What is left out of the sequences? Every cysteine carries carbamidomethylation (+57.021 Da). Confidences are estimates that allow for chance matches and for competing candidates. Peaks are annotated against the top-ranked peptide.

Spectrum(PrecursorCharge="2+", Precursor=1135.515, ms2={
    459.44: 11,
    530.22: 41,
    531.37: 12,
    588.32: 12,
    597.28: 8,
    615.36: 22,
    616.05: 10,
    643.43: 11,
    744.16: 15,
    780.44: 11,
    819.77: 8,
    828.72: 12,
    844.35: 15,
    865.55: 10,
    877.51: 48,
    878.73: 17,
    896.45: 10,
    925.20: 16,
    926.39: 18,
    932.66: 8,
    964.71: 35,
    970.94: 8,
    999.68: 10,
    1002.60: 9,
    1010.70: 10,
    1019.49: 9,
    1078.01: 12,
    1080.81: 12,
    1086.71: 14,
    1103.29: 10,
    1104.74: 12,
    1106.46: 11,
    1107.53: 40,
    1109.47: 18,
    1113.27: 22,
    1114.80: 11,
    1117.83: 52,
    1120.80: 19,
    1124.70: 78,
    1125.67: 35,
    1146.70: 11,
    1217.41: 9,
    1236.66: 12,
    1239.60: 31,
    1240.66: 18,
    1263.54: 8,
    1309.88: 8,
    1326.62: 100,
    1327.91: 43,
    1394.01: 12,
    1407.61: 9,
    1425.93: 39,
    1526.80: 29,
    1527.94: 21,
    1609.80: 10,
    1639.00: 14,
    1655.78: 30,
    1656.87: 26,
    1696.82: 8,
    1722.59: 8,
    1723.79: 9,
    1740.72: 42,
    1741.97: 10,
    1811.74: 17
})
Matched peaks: 530.22 (y5), 531.37 (y5 isotope), 597.28 (b5-H2O), 615.36 (b5), 643.43 (y6), 744.16 (b6), 780.44 (y7), 877.51 (y8), 926.39 (b8-H2O), 964.71 (y9), 1107.53 (y10-NH3), 1124.70 (y10), 1125.67 (y10 isotope), 1239.60 (y11), 1240.66 (y11 isotope), 1326.62 (y12), 1425.93 (y13), 1526.80 (y14), 1527.94 (y14 isotope), 1655.78 (y15), 1656.87 (y15 isotope), 1740.72 (b15), 1811.74 (b16)
Sequence: (-17.03)-QMEKDETVSDCSPHIANIGR
Est. probability: 0.99
Modifications: ammonia loss on the N-terminus
Elemental formula: C92H148N28O35S2
Calculated mass: 2269.0103 Da
Intensity explained: 58%
Backbone bonds with an ion: 12 of 19
Organism: Mus musculus
Observed mass: 2269.015 Da
Order not shown by the fragments: Q1-D5, N17-R20

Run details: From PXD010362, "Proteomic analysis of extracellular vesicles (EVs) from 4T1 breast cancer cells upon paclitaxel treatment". Species of origin: Mus musculus. Sample conditions: strain: 4T1; material: extracellular vesicles; treatment: vehicle (cremophor); time: 72 h; medium: EV-depleted medium with 5% FBS. Tandem mass spectra were obtained on LTQ Orbitrap Elite. Low-resolution MS/MS; allow 0.5 m/z on fragment masses.